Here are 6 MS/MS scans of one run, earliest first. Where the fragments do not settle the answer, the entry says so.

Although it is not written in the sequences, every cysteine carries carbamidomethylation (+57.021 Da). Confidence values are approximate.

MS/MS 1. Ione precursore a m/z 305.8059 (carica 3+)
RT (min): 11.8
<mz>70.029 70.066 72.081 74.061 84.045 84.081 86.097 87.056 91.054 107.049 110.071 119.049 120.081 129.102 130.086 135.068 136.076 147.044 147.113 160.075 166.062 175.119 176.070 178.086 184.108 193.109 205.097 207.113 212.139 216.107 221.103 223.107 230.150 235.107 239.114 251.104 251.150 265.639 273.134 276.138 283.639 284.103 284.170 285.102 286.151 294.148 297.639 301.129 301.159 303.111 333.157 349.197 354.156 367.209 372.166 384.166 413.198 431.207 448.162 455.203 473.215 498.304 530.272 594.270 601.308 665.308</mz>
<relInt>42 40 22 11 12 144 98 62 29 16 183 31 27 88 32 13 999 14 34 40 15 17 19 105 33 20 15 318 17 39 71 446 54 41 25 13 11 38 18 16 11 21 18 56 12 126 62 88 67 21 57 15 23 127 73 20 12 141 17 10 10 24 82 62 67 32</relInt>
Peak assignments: no ion series assigned
Leading candidate: no reliable match

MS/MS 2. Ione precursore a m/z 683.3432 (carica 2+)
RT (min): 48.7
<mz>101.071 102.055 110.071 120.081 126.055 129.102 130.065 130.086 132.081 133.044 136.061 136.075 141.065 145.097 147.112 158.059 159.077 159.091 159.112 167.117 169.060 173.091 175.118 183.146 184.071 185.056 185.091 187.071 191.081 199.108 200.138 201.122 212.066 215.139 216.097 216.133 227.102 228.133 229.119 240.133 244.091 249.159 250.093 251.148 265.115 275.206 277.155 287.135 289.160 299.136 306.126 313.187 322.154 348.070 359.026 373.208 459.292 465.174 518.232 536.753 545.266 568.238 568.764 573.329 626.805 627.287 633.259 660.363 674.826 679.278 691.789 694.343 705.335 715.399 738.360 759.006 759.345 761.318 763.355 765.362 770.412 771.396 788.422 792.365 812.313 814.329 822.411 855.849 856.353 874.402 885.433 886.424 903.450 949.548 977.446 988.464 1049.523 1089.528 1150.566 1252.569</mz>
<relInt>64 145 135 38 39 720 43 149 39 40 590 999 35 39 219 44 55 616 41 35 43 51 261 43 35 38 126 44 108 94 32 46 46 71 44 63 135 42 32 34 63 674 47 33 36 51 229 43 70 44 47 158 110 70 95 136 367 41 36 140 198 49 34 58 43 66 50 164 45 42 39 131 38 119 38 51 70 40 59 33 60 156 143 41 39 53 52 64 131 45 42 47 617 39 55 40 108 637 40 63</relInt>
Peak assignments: no ion series assigned
Leading candidate: none found

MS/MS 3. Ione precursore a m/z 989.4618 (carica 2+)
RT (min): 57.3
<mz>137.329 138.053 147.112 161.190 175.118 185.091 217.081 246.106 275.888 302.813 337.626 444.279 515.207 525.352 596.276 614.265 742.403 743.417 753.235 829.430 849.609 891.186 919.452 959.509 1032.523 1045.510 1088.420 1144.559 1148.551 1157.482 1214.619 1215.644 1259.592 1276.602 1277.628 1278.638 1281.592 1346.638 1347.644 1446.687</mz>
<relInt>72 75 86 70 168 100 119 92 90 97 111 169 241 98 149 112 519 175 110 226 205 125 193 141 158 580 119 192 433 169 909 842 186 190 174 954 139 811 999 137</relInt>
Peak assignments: no ion series assigned
Leading candidate: no reliable match

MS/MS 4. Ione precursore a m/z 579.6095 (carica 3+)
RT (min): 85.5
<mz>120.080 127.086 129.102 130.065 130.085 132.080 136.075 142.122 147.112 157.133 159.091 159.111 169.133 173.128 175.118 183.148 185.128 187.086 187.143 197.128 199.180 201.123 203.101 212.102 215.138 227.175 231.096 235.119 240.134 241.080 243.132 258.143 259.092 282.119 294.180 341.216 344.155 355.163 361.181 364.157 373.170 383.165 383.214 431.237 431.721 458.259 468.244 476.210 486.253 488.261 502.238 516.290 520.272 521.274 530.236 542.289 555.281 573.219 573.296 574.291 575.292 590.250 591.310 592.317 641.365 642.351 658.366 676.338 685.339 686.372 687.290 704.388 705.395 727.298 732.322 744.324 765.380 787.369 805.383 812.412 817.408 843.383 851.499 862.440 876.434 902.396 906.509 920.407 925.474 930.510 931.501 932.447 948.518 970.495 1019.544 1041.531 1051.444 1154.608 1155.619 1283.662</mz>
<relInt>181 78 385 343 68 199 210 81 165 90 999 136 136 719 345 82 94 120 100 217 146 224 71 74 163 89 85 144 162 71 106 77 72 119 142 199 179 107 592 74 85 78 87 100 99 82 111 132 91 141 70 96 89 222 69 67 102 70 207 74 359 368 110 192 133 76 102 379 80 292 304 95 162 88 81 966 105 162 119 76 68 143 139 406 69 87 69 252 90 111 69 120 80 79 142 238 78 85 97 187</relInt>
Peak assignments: no ion series assigned
Leading candidate: no confident match

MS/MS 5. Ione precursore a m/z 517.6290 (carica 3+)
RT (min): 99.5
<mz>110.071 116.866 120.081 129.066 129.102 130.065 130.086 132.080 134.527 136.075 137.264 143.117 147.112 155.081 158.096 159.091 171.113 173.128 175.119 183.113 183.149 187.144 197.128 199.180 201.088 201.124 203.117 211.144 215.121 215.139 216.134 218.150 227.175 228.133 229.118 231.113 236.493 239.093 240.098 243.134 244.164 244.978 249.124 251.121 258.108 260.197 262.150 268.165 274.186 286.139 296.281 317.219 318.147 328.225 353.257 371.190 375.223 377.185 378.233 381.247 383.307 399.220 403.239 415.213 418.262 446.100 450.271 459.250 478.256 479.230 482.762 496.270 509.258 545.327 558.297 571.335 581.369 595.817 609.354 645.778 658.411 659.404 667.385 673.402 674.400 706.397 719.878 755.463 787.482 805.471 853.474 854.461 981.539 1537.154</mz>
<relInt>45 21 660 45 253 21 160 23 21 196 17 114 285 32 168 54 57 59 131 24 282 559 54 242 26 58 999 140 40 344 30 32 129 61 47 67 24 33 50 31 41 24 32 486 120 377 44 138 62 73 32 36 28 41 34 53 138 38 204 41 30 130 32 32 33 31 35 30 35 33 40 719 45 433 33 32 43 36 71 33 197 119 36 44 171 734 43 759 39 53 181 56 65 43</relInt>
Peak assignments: 175.119 = y1 +R, 262.150 = y2 +S, 496.270 = y4 +PH, 609.354 = y5 +L, 706.397 = y6 +P, 853.474 = y7 +F, 981.539 = y8 +Q, 215.139 = b2 +TL, 328.225 = b3 +L, 478.256 = y4-H2O, 479.230 = y4-NH3, 482.762 = y8-NH3^2, 197.128 = b2-H2O, 187.144 = a2, 110.071 = imm. H, 120.081 = imm. F
Leading candidate: TLLLEQFPLPHSR (very high, 98%)
Mods: none
Elemental formula: C72H115N19O19
Theoretical neutral mass: 1549.8617 Da
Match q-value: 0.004
Protein match: PIPOX (MEDL_66382, A0A8S3VMB5)
Protein positions: 542-554

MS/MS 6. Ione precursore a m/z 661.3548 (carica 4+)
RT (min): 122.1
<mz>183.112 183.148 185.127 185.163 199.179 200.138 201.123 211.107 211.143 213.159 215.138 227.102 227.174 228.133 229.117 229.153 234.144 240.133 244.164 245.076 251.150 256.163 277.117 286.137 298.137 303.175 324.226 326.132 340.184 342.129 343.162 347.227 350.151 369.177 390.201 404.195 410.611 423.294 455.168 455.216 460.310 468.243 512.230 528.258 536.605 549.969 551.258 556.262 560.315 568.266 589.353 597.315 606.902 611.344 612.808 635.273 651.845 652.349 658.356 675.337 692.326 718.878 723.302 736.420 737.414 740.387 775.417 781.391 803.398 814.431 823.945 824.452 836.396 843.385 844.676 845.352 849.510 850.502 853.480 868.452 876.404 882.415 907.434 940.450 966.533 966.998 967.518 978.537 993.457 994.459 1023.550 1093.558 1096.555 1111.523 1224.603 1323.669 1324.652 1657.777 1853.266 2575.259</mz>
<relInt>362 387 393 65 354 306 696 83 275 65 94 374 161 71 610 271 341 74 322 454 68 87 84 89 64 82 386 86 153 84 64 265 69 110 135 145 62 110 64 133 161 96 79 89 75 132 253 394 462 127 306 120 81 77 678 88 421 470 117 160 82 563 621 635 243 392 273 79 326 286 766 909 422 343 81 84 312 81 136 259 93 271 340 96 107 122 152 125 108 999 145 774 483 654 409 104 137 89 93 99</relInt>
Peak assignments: 303.175 = y3 +GAR, 560.315 = y5 +KE, 675.337 = y6 +D, 803.398 = y7 +Q, 940.450 = y8 +H, 1111.523 = y10 +GN, 556.262 = y10^2, 1224.603 = y11 +L, 612.808 = y11^2, 1323.669 = y12 +V, 718.878 = y13^2 +L, 775.417 = y14^2 +L, 823.945 = y15^2 +P, 597.315 = y22^4, 185.127 = b2 +AL, 256.163 = b3 +A, 468.243 = b5 +DP, 882.415 = b9, 286.137 = int(LDG), 324.226 = int(LPL), 340.184 = int(PEL), 342.129 = int(DPE), 423.294 = int(PLLV), 512.230 = int(PELDG), 824.452 = y15^2 13C
Leading candidate: ALADPELDGLPLLVLGNHQDKEGAR selected as M+1 (high, 90%)
Mods: none
Elemental formula: C115H189N33O38
Theoretical neutral mass: 2640.3871 Da
Likely co-fragmented peptide: DLVSAIGDFCPK (2+, m/z 661.33): 229.117 = b2, 244.164 = y2, 404.195 = y3, 551.258 = y4, 836.396 = y7, 907.434 = y8, 994.459 = y9

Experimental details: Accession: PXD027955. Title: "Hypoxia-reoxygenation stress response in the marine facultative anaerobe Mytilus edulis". The sample was obtained from Mytilus edulis. Sample details: material: digestive gland mitochondria; extract: phosphoprotein enrichment; treatment: hypoxia-reoxygenation (10 min anoxia, 15 min reoxygenation). Digestion of the proteins employed trypsin. Which instrument? Q Exactive.